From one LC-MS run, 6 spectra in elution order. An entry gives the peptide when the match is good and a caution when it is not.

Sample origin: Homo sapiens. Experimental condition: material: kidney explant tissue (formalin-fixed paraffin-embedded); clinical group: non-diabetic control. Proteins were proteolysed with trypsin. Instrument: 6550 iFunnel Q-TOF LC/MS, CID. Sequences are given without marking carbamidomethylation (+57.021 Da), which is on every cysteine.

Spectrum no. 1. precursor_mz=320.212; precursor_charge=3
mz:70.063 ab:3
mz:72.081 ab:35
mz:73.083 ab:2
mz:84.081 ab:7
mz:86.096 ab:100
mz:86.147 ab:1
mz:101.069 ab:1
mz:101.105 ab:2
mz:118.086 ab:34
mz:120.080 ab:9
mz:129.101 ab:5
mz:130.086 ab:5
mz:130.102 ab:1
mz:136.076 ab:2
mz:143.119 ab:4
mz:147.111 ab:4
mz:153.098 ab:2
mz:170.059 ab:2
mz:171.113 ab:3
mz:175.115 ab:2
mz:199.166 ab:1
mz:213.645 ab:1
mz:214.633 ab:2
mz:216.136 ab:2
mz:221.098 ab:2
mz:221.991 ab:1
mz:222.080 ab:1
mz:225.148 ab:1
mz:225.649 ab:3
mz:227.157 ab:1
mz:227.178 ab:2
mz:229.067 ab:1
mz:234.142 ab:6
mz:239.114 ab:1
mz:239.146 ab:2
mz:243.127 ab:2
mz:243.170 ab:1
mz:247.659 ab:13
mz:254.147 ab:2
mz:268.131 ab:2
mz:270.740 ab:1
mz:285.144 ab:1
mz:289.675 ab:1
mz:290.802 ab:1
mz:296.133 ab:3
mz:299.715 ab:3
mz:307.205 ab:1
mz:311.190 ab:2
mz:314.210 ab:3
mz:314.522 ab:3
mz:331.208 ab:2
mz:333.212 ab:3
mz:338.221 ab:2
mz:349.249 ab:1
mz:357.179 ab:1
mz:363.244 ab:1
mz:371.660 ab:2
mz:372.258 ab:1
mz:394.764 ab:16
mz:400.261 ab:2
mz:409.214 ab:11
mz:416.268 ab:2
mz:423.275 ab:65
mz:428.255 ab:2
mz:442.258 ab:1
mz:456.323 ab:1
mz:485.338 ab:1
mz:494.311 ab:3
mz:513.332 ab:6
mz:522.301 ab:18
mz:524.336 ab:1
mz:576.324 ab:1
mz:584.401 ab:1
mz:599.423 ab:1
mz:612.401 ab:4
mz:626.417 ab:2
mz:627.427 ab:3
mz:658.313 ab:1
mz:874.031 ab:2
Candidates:
1. LGLK[Methyl]SLVSK, possible
2. LGIK[Methyl]SLVSK, possible
I/L variants: identical fragment masses.
Fragment assignments (first sequence):
m/z 72.081: imm. V
m/z 73.083: imm. V 13C
m/z 84.081: imm. K-NH3
m/z 86.096: imm. L/I
m/z 101.105: imm. K
m/z 129.101: y1-H2O
m/z 130.086: y1-NH3
m/z 143.119: a2
m/z 147.111: y1
m/z 153.098: b2-H2O
m/z 171.113: b2
m/z 216.136: y2-H2O
m/z 234.142: y2
m/z 314.210: precursor-H2O³⁺
m/z 333.212: y3
m/z 338.221: y6²⁺
m/z 363.244: b7²⁺
m/z 394.764: y7²⁺
m/z 423.275: y8²⁺
m/z 485.338: a5
m/z 513.332: b5
m/z 626.417: b6

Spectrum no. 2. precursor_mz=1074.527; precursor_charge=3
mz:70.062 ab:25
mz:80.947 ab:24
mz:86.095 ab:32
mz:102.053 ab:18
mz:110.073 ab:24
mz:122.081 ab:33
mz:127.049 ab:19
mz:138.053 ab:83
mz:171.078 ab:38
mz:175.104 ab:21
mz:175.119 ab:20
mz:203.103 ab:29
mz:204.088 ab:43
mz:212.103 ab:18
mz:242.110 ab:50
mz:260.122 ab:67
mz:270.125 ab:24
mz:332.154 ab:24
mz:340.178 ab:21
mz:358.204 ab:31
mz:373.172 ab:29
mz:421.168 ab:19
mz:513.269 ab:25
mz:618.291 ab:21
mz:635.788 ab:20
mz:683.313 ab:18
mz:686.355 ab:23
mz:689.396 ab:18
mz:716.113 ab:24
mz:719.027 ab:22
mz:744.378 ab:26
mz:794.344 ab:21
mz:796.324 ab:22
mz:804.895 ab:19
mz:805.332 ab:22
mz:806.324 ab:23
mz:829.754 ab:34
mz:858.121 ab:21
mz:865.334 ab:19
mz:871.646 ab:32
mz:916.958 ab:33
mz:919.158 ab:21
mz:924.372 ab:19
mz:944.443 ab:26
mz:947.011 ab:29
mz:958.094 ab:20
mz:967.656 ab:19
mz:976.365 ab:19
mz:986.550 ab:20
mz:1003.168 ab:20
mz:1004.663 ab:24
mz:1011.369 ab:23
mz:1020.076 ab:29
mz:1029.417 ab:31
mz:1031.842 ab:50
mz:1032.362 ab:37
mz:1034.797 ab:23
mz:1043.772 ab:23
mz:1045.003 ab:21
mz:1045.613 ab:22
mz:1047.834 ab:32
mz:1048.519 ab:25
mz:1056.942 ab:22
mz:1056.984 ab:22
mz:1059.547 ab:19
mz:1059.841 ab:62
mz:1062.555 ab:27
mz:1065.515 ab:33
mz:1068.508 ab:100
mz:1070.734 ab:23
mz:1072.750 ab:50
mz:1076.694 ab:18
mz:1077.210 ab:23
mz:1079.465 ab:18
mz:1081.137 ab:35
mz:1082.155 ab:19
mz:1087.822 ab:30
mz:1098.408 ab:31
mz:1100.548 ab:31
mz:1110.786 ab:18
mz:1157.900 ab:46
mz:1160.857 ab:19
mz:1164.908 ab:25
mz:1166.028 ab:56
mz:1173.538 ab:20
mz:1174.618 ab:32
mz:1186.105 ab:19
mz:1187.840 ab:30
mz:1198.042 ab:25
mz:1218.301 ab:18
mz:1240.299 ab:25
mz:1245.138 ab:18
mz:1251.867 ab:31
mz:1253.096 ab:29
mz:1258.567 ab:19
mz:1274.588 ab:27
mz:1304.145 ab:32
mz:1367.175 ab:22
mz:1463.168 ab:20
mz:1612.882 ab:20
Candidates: unassigned

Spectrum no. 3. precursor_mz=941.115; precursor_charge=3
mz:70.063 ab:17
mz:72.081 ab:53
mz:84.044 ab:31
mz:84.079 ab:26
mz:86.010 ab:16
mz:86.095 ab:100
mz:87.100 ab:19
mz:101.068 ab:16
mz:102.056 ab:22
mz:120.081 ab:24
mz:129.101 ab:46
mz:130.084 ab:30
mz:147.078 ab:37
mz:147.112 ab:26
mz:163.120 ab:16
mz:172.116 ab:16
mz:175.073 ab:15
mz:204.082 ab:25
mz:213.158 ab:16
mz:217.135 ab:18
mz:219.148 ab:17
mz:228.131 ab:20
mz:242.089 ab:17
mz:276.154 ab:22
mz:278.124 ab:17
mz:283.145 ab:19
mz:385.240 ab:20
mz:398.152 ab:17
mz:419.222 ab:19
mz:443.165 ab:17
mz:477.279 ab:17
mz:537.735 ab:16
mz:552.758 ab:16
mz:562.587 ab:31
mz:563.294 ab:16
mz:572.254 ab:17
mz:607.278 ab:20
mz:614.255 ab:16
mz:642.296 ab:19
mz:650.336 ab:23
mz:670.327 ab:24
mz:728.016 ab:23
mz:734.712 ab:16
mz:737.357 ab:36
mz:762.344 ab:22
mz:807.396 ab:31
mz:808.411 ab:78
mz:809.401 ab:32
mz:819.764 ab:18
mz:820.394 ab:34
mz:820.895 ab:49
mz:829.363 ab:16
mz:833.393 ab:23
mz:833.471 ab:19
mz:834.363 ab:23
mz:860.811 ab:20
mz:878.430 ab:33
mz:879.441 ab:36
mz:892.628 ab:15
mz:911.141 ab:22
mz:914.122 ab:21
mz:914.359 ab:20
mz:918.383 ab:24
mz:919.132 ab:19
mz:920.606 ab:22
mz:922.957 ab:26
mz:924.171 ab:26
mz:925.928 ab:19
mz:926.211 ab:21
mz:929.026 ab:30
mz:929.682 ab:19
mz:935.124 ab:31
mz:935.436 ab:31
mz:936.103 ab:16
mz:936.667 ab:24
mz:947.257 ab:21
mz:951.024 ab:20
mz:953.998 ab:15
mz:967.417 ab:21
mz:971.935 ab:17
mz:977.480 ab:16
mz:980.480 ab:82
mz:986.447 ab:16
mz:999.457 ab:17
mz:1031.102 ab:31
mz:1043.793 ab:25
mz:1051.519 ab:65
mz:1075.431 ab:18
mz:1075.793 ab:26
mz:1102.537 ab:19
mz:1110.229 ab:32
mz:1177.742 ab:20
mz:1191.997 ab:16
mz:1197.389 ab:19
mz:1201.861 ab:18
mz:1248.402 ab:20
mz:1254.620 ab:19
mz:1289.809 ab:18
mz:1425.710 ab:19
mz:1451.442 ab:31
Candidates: no peptide assigned

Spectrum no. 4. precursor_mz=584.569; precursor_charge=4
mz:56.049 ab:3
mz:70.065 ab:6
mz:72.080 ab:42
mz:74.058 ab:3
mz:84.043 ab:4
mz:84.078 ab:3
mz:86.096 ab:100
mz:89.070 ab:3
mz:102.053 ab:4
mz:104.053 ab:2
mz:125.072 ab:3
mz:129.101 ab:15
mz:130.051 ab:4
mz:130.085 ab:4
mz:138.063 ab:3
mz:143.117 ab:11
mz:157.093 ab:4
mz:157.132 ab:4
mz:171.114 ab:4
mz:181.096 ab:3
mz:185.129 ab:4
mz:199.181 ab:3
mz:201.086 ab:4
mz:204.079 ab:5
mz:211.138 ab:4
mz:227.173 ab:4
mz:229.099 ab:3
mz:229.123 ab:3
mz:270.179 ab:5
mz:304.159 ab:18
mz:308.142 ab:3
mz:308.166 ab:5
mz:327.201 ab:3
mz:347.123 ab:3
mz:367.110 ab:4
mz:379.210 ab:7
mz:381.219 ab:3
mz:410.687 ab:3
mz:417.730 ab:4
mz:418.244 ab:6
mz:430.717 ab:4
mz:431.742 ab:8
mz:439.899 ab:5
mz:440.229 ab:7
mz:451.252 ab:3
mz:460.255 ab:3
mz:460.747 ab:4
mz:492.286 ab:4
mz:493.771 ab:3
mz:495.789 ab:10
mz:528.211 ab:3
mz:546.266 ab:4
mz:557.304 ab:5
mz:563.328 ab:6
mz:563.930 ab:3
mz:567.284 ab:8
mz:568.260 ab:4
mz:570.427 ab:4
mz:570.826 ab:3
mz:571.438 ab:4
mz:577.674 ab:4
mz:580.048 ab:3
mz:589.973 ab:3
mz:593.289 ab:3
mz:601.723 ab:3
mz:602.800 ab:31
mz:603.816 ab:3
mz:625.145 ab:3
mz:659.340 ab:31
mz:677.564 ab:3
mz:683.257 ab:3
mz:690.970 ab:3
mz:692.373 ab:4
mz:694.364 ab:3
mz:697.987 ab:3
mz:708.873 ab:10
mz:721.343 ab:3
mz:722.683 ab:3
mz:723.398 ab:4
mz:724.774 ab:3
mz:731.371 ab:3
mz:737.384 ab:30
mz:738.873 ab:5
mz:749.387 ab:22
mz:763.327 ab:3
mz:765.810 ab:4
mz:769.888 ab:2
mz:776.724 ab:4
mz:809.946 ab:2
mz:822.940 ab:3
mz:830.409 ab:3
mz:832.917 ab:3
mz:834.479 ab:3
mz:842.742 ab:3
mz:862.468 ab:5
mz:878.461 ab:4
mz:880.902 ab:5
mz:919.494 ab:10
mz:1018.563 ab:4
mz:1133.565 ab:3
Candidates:
1. VAHALAEGLGVIACIGEK[Methyl]LDER, possible
2. VAHALAEGLGVIACIGE[Methyl]KLDER, unlikely
3. VAHALAEGLGVIACIGEKLD[Methyl]ER, unlikely
The site of the modification is ambiguous.
Protein's organism: Homo sapiens
Fragment assignments (first sequence):
m/z 72.080: imm. V
m/z 84.043: imm. E-H2O
m/z 86.096: imm. L/I
m/z 102.053: imm. E
m/z 143.117: a2
m/z 157.132: AL-CO internal
m/z 171.114: b2
m/z 185.129: AL internal
m/z 201.086: AE internal
m/z 270.179: LGV internal
m/z 304.159: y2
m/z 327.201: GLGV internal
m/z 379.210: b4
m/z 431.742: b9²⁺
m/z 439.899: y11³⁺
m/z 440.229: y11³⁺ 13C
m/z 451.252: b10-H2O²⁺
m/z 460.255: b10²⁺
m/z 492.286: b5
m/z 563.328: b6
m/z 567.284: y9²⁺
m/z 602.800: y10²⁺
m/z 659.340: y11²⁺
m/z 692.373: b7
m/z 708.873: y12²⁺
m/z 731.371: b8-H2O
m/z 737.384: y13²⁺
m/z 749.387: b8
m/z 834.479: a9
m/z 862.468: b9
m/z 878.461: y16-NH3²⁺
m/z 919.494: b10
m/z 1018.563: b11
m/z 1133.565: y9

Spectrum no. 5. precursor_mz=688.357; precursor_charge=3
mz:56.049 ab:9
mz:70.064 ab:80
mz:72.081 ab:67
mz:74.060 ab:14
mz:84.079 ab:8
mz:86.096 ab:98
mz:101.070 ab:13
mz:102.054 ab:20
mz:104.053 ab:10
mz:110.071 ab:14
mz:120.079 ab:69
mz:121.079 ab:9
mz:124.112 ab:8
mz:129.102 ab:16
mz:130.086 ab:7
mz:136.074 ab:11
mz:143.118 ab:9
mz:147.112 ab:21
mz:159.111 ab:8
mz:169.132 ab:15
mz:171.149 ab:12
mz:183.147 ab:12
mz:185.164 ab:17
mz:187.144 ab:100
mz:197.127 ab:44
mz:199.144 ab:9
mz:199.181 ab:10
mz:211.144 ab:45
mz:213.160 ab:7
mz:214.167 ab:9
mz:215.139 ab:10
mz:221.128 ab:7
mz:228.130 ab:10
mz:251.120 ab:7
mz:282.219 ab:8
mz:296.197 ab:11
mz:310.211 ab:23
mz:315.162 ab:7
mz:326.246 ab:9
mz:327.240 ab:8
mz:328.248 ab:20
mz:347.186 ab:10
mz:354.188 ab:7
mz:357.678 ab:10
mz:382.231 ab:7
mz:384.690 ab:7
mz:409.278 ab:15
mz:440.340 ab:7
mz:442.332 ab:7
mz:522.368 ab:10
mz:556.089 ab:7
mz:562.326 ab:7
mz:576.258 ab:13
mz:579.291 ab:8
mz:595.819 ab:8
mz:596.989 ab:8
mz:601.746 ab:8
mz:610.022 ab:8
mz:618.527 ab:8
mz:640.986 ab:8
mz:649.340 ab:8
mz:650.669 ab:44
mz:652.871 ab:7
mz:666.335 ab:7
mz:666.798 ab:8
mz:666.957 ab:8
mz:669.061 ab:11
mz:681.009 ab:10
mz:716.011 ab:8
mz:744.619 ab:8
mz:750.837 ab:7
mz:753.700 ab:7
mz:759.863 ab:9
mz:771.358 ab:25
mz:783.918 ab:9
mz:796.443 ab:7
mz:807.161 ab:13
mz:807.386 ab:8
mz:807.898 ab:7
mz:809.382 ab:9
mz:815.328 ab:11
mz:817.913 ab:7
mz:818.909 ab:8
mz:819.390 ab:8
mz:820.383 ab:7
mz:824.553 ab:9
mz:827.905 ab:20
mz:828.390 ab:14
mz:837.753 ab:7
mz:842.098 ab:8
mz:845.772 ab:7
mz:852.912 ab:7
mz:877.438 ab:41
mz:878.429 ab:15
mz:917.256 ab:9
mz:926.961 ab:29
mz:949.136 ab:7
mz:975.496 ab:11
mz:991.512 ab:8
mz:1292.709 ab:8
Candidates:
1. LPVVIGGLLDVDCSEDVIK and a sodium ion in place of a proton (+21.982 Da), position not fixed by the fragments, unlikely
Fragment assignments:
m/z 70.064: imm. P
m/z 72.081: imm. V
m/z 74.060: y1²⁺
m/z 84.079: imm. K-NH3
m/z 86.096: imm. L/I
m/z 102.054: imm. E
m/z 129.102: y1-H2O
m/z 130.086: y1-NH3
m/z 147.112: y1
m/z 183.147: a2
m/z 211.144: b2
m/z 282.219: a3
m/z 296.197: PVV internal
m/z 310.211: b3
m/z 409.278: b4
m/z 522.368: b5
m/z 650.669: y18³⁺
m/z 771.358: y14²⁺
m/z 818.909: y15-H2O²⁺
m/z 819.390: y15-NH3²⁺
m/z 827.905: y15²⁺
m/z 877.438: y16²⁺
m/z 926.961: y17²⁺
m/z 975.496: y18²⁺

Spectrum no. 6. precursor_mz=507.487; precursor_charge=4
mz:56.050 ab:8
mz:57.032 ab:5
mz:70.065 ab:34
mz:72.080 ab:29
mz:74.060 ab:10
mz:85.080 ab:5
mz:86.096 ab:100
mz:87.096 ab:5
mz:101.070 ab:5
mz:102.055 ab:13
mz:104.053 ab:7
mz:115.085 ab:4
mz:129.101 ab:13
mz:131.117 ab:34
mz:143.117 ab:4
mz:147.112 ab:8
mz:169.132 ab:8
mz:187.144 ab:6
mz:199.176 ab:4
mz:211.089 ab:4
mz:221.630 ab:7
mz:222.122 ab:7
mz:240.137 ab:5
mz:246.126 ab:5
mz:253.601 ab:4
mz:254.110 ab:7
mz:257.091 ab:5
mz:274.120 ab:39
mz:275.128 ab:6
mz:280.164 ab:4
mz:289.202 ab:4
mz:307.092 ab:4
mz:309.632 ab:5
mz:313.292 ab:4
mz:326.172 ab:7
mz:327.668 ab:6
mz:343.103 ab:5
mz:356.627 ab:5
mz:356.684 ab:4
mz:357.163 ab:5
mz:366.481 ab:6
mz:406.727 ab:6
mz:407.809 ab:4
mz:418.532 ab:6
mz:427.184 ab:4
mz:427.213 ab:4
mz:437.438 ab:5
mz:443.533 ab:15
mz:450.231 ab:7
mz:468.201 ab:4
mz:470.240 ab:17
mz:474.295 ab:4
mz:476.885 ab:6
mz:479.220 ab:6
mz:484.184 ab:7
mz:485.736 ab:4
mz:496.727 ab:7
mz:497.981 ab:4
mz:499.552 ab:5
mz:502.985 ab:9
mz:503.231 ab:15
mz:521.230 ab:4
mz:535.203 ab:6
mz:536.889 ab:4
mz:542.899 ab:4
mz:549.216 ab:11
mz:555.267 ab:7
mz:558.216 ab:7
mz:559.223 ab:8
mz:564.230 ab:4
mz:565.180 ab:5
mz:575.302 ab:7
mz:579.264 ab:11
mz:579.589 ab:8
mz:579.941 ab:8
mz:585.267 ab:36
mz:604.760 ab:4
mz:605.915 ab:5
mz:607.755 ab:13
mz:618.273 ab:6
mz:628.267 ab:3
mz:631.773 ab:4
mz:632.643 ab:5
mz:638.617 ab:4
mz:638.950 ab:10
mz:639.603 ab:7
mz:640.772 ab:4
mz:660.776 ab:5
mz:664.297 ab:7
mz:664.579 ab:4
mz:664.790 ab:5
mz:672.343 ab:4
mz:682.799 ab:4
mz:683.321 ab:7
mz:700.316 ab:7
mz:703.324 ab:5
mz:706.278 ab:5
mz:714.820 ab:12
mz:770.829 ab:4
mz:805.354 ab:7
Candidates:
1. ICPVETLVEEAIQCAEK plus a potassium ion in place of a proton (+37.956 Da), site not determined, possible
Fragment assignments:
m/z 70.065: imm. P
m/z 72.080: imm. V
m/z 74.060: y1²⁺
m/z 86.096: imm. L/I
m/z 101.070: imm. Q
m/z 102.055: imm. E
m/z 129.101: y1-H2O
m/z 147.112: y1
m/z 246.126: a2
m/z 274.120: b2
m/z 309.632: y5-NH3²⁺
m/z 326.172: PVE internal
m/z 427.213: PVET internal
m/z 470.240: b4
m/z 502.985: precursor-H2O⁴⁺
m/z 503.231: precursor-NH3⁴⁺
m/z 549.216: y9-H2O²⁺
m/z 558.216: y9²⁺
m/z 607.755: y10²⁺
m/z 664.297: y11²⁺
m/z 714.820: y12²⁺
m/z 770.829: y13-NH3²⁺